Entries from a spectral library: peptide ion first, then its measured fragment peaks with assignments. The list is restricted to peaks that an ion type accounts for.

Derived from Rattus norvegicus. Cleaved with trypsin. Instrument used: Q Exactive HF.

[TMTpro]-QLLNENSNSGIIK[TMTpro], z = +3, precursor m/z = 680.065
305.2146 40 tag ion
433.2733 41 b1
451.3201 100 y1
546.3583 69 b2
564.4041 91 y2
659.4418 69 b3
734.5100 21 y4
773.4835 37 b4
902.5263 28 b5
Probability correct: 99%

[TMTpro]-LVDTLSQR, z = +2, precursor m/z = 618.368
158.0923 3 y1-NH3
175.1188 16 y1
286.1509 4 y2-NH3
303.1774 2 y2
305.2142 4 tag ion
373.1828 5 y3-NH3
390.3032 3 a1
418.2983 9 b1
517.3665 4 b2
604.3411 51 y5
609.3618 3 precursor-H2O 2+
632.3937 18 b3
715.4313 3 b4-H2O
719.3683 5 y6
733.4414 14 b4
818.4366 8 y7
846.5258 6 b5
915.5470 3 b6-H2O
933.5573 3 b6
1235.7272 100 precursor
Probability correct: 99%

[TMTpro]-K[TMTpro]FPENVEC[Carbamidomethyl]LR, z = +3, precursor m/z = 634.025
120.0809 10 immonium F
175.1191 25 y1
305.2147 21 tag ion
448.2338 9 y3
737.5165 16 b1
790.3878 14 y6
884.5852 11 b2
1016.4835 37 y8
1110.6823 11 b4
1163.5524 29 y9
1224.7261 11 b5
1900.0674 100 precursor
Probability correct: 99%